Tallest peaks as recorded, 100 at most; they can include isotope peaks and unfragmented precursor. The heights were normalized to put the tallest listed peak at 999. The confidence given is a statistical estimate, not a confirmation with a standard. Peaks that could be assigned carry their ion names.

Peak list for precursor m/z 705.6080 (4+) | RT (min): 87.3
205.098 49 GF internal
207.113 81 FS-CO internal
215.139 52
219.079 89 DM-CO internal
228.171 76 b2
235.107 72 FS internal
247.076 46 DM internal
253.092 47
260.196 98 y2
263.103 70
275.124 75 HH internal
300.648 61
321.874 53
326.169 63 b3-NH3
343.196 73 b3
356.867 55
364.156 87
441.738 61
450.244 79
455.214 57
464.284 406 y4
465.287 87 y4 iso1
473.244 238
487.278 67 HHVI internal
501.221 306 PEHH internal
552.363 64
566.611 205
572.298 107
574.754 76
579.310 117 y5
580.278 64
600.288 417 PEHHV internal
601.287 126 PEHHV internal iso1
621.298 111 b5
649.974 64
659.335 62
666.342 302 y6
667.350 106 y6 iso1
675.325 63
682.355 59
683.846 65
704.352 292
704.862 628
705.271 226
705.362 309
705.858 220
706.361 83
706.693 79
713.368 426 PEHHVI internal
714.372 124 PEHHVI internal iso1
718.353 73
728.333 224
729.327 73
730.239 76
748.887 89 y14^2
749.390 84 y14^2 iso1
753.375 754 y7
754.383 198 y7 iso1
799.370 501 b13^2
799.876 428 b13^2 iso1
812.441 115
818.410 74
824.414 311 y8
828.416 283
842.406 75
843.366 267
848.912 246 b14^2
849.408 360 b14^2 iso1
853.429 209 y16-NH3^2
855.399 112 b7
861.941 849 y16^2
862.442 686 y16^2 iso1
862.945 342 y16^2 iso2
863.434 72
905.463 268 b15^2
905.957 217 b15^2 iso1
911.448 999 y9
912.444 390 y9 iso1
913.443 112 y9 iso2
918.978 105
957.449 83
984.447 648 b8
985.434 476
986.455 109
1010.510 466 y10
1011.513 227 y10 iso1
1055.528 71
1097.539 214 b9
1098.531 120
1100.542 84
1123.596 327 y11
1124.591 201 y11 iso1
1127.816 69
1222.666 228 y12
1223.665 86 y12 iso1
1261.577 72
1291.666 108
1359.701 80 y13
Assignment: VKDMFSFEIPEHHVIVSASSDGFIK
Confidence in the match: 0.99
Mods: none
Chemical formula: C129H195N31O38S
Monoisotopic mass: 2818.4000 Da
Precursor mass error: +1.0 ppm
Matched intensity: 68%
Bond coverage: 18 of 24
Protein match: p21-activated protein kinase-interacting protein 1 (PAK1IP1, Q9NWT1)
Location: 248-272
Taxon: Homo sapiens
Precursor neutral mass: 2818.403 Da
Order not shown by the fragments: V1-K2, M4-F5, S6-F7, P10-E11, G22-F23, I24-K25

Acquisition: The sample was prepared from Homo sapiens. Experimental condition: method: label-free. The protease here was trypsin. Acquired with HCD fragmentation.